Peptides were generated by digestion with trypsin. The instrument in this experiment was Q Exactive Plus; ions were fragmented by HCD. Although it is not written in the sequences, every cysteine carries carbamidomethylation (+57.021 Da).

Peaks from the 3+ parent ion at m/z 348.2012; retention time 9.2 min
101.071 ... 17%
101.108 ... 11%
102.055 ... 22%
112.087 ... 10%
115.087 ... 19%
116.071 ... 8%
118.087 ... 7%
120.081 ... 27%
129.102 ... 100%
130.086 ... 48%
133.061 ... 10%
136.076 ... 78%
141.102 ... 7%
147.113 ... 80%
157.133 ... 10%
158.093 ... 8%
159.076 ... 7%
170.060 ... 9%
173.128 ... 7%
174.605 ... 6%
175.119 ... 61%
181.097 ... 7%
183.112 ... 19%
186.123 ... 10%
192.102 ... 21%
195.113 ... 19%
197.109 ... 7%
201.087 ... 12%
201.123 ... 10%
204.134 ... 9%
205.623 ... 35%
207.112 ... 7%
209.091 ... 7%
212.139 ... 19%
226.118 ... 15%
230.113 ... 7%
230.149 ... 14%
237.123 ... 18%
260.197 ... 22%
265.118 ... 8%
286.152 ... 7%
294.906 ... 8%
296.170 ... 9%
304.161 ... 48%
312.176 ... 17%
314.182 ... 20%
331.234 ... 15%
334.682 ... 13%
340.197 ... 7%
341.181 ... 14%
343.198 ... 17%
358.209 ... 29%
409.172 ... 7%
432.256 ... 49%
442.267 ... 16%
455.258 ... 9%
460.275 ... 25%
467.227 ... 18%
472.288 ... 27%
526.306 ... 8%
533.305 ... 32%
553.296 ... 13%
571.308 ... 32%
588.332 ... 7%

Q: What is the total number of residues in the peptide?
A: It has 9 residues.

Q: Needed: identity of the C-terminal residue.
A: K (lysine).

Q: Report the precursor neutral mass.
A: In daltons, 1041.582, from (m/z − 1.00728) × 3.

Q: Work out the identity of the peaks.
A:
147.113 → y1 +K
260.197 → y2 +I
331.234 → y3 +A
460.275 → y4 +E
588.332 → y5 +Q
343.198 → y6++ +P
230.149 → b2 +KT
358.209 → b3 +Q
455.258 → b4 +P
129.102 → y1-H2O
130.086 → y1-NH3
442.267 → y4-H2O
571.308 → y5-NH3
334.682 → y6-NH3++
212.139 → b2-H2O
340.197 → b3-H2O
341.181 → b3-NH3
101.108 → a1
101.071 → imm Q
102.055 → imm E

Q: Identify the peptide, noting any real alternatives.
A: KTQPQEAIK, probability 99%

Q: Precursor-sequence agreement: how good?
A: The expected m/z is 348.2012, making the error -0.1 ppm.

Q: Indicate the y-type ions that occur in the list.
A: y1, y2, y3, y4, y5 and y6.

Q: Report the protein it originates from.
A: Uncharacterized protein (AXG93_3128s1170, A0A176WE52), residues 151 to 159 (not unique: other genes encoding it, 1).